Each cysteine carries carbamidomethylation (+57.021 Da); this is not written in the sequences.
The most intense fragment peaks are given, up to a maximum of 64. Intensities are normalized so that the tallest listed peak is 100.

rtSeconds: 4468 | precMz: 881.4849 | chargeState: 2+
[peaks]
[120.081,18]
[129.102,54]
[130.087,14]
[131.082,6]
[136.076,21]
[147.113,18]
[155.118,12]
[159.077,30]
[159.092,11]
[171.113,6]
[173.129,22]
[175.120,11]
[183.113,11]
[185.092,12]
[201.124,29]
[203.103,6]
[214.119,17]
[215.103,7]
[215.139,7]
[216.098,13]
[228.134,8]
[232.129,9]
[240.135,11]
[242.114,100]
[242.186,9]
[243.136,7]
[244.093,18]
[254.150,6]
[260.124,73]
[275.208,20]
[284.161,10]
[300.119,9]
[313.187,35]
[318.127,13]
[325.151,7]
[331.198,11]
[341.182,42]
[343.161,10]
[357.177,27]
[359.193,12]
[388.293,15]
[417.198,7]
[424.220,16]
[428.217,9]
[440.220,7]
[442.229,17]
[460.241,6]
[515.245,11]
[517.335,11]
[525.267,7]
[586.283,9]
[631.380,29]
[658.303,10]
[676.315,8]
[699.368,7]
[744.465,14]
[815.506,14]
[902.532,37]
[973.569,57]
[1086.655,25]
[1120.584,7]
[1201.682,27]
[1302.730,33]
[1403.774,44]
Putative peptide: TGTVTTDIASAINELKK
Estimated confidence: secure, 99%
Modifications: none; Monoisotopic mass: 1760.9520 Da; Precursor mass error: +1.8 ppm; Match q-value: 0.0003; Measured neutral mass: 1760.955 Da
Fragment assignments: {"242.114": "b3-H2O", "260.124": "b3", "973.569": "y9", "129.102": "y1-H2O", "1403.774": "y13", "341.182": "b4-H2O", "902.532": "y8", "1302.730": "y12", "159.077": "b2", "201.124": "int(TV)", "631.380": "y5", "1201.682": "y11", "357.177": "int(INE)", "1086.655": "y10", "173.129": "int(TV-CO)", "275.208": "y2", "147.113": "y1", "244.093": "int(NE)", "442.229": "b5-H2O", "388.293": "y3", "815.506": "y7", "744.465": "y6", "130.087": "y1-NH3", "216.098": "int(NE-CO)", "185.092": "int(TT-H2O)", "359.193": "b4", "517.335": "y4", "183.113": "int(TV-H2O)", "331.198": "a4", "658.303": "b7-H2O", "242.186": "int(LK)", "428.217": "int(AINE)", "232.129": "a3", "228.134": "int(IN)", "676.315": "b7", "243.136": "int(EL)", "215.139": "int(EL-CO)", "417.198": "int(VTTD)", "460.241": "b5", "203.103": "int(TT)", "131.082": "a2"}

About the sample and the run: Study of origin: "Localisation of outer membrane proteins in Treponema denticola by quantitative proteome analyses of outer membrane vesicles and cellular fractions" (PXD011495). The sample is from Treponema denticola ATCC 35405. Conditions of this sample: strain: ATCC 35405. Digestion of the proteins employed trypsin. MS instrument: Q Exactive | fragmentation: HCD.